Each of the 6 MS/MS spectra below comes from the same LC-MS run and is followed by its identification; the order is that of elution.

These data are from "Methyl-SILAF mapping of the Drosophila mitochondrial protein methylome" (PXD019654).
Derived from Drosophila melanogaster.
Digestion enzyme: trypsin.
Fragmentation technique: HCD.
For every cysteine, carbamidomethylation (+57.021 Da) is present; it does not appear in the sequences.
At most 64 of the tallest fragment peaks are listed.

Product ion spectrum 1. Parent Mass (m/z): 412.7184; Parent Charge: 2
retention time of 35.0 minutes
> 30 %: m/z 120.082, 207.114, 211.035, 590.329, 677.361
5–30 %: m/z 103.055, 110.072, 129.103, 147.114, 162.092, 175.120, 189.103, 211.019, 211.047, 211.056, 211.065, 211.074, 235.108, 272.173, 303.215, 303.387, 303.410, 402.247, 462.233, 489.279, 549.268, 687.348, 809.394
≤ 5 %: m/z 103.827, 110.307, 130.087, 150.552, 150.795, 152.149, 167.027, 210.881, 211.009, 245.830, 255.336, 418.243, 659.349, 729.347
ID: FSTADRK (0.99)
PTMs: none | Cleavages seen: 6 of 6 | Protein match: Probable enoyl-CoA hydratase, mitochondrial (Echs1, Q7JR58) | Neutral mass: 823.422 Da
Peak identities:
y1	147.114
y2	303.215
y3	418.243
y4	489.279
y5	590.329
y6	677.361
b2	235.108
y1-H2O	129.103
y1-NH3	130.087
y6-H2O	659.349
a2	207.114
immonium F	120.082

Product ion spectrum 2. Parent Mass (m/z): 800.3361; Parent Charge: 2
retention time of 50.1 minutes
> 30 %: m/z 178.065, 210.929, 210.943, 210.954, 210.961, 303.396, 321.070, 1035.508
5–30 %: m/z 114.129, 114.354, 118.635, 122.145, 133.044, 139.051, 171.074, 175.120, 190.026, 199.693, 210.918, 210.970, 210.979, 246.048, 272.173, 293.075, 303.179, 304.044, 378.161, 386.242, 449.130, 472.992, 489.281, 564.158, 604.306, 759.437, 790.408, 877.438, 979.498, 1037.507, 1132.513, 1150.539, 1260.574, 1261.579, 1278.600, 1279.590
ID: CCQDGTSSVDSVQR picked at isotope +1 (0.99)
PTMs: only the fixed ones | Cleavages seen: 9 of 13 | Protein match: GEO08987p1 (Dmel\CG5323, Q7JVK8) | Neutral mass: 1598.658 Da (M+1 peak)
Peak identities:
y1	175.120
y2	303.179
y4	489.281
y5	604.306
y7	790.408
y8	877.438
y10	1035.508
y11	1150.539
y12	1278.600
b2	321.070
b3	449.130
b4	564.158
y12-NH3	1261.579
a1	133.044
a2	293.075

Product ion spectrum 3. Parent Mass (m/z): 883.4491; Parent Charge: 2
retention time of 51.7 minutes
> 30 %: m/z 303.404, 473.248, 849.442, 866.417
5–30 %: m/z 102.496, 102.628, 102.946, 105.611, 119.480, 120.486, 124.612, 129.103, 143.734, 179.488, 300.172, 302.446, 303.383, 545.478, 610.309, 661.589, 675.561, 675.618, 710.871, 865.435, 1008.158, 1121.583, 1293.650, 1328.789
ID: LWSQESGKPAAHPNSR picked at isotope +1 (0.90)
PTMs: none | Cleavages seen: 5 of 15 | Neutral mass: 1764.884 Da (M+1 peak)
Peak identities:
y4	473.248
y5	610.309
y8	849.442
y11	1121.583
b2	300.172

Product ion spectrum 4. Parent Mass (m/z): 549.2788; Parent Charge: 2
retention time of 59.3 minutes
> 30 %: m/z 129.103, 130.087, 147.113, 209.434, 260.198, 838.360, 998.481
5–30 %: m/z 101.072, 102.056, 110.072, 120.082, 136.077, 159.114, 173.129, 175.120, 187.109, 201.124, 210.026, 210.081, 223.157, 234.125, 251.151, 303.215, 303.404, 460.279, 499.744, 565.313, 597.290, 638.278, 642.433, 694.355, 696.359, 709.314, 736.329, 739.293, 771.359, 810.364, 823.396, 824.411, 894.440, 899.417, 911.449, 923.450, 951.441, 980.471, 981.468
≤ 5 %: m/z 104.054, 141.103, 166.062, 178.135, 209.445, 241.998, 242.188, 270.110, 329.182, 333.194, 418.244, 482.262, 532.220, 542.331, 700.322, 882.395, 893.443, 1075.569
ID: VSSQVDAEIK and a sodium ion in place of a proton (+21.982 Da), position not fixed by the fragments (0.90)
Protein match: ATP synthase subunit d, mitochondrial (ATPsynD, Q24251) | Neutral mass: 1096.543 Da
Peak identities:
y1	147.113
y2	260.198
y4	460.279
y5	597.290
y6	696.359
y7	824.411
y8	911.449
y9	998.481
y9^2	499.744
b2	187.109
b6	638.278
b7	709.314
b8	838.360
b9	951.441
y1-H2O	129.103
y1-NH3	130.087
y2-H2O	242.188
y8-H2O	893.443
y9-H2O	980.471
a2	159.114
a8	810.364
a9	923.450
immonium Q	101.072
immonium E	102.056
y8-H2O 13C	894.440

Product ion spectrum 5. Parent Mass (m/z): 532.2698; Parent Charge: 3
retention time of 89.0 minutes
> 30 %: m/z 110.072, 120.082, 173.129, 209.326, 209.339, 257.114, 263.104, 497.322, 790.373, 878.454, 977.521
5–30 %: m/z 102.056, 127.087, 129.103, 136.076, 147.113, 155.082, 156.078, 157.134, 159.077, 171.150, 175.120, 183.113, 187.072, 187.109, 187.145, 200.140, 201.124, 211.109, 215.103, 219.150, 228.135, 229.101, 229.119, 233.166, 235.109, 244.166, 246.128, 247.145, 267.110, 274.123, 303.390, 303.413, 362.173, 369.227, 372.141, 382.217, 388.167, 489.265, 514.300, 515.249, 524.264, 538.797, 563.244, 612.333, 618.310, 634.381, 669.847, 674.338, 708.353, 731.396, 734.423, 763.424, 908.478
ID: (+27.99)-EVDFVVDEHPRPK (0.85)
PTMs: formylation on the N-terminus | Cleavages seen: 10 of 12 | Protein match: HL08109p (Acaa, Q9VL70) | Neutral mass: 1593.788 Da
Peak identities:
y1	147.113
y2	244.166
y4	497.322
y5	634.381
y6	763.424
y6^2	382.217
y7	878.454
y8	977.521
y8^2	489.265
y9^2	538.797
y10^2	612.333
y11^2	669.847
b2	257.114
b3	372.141
y1-H2O	129.103
a2	229.119
internal-VDF	362.173
immonium E	102.056
immonium H	110.072
immonium F	120.082

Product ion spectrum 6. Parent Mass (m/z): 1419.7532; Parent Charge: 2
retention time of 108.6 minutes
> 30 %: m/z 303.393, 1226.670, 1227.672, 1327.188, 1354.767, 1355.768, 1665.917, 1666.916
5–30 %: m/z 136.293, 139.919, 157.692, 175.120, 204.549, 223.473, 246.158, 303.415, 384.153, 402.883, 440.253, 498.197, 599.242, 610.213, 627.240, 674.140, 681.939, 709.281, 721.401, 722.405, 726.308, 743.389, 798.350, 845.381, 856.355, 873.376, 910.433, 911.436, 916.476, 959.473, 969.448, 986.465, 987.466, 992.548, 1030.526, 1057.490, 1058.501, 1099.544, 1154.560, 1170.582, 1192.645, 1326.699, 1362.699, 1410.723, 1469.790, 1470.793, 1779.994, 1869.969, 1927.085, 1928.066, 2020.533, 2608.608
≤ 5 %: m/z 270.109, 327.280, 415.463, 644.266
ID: IAPGDNNEVFIPVDKPHGTIYAQLAR picked at isotope +3 (0.90)
PTMs: none | Cleavages seen: 10 of 25 | Neutral mass: 2837.492 Da (M+3 peak)
Peak identities:
y1	175.120
y2	246.158
y6	721.401
y9	992.548
y11	1226.670
y12	1354.767
y13	1469.790
y15	1665.917
b9	910.433
b10	1057.490
b11	1170.582
y6 13C	722.405
b9 13C	911.436
b10 13C	1058.501
y11 13C	1227.672
y12 13C	1355.768
y13 13C	1470.793
y15 13C	1666.916